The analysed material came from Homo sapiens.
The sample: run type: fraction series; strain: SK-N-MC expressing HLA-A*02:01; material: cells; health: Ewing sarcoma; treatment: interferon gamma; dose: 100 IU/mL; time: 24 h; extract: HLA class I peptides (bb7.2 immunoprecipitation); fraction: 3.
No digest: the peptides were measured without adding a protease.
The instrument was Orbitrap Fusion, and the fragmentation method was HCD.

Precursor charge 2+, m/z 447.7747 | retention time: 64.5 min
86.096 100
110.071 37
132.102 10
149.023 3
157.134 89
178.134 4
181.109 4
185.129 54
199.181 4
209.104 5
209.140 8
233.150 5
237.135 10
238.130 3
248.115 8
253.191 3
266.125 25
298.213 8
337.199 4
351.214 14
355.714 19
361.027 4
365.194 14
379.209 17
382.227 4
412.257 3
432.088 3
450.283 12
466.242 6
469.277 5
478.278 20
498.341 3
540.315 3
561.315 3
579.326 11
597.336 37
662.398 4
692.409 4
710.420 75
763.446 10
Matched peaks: {"y1 +I": 132.102, "y2 +T": 233.150, "y4 +HV": 469.277, "y5 +A": 540.315, "y6 +G": 597.336, "y7 +L": 710.420, "y7++": 355.714, "y8++ +L": 412.257, "b2 +AL": 185.129, "b3 +L": 298.213, "b7": 662.398, "b8 +T": 763.446, "b8++": 382.227, "y6-H2O": 579.326, "y7-H2O": 692.409, "a2": 157.134, "internal AH-CO": 181.109, "internal AH": 209.104, "internal HV-CO": 209.140, "internal HV": 237.135, "internal GAH": 266.125, "internal GAHV": 365.194, "internal LGAH": 379.209, "L/I immonium": 86.096, "H immonium": 110.071}
Sequence: ALLGAHVTI
Posterior probability: 99%
Also possible: none
Modified residues: none
Calculated monoisotopic mass: 893.5335 Da
Precursor error: +1.6 ppm
Observed mass: 893.535 Da